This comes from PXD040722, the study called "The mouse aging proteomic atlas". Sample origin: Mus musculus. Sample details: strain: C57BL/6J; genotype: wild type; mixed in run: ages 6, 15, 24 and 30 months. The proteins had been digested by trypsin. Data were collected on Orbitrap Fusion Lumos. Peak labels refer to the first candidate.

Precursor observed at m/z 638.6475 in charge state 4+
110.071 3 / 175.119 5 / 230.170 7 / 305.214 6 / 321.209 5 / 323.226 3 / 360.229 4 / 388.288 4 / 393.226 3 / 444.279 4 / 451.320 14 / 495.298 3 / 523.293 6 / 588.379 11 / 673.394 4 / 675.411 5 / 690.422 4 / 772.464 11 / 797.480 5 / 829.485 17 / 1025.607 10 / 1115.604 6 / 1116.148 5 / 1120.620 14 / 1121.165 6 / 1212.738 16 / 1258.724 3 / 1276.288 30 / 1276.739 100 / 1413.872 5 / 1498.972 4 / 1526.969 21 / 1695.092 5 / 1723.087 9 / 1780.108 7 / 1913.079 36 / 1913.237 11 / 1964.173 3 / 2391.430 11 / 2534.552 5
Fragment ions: 110.07 is imm. H, 305.21 is tag ion, 451.32 is y1, 588.38 is y2, 673.39 is b3-NH3, 675.41 is y3, 690.42 is b3, 772.46 is y4, 829.49 is y5, 1025.61 is y7, 1276.29 is parent²⁺, 1413.87 is b7, 1498.97 is a8, 1526.97 is b8, 1695.09 is a10, 1723.09 is b10, 1780.11 is b11
What it could be:
1. (tmtpro)-RTQPPPK(tmtpro)LPVGPSHK(tmtpro) | 0.99
Formula: C98[13C]21H198N26[15N]6O28
Taxon: Mus musculus
Measured neutral mass: 2550.561 Da
Order not shown by the fragments: R1-Q3, P4-K7, P9-V10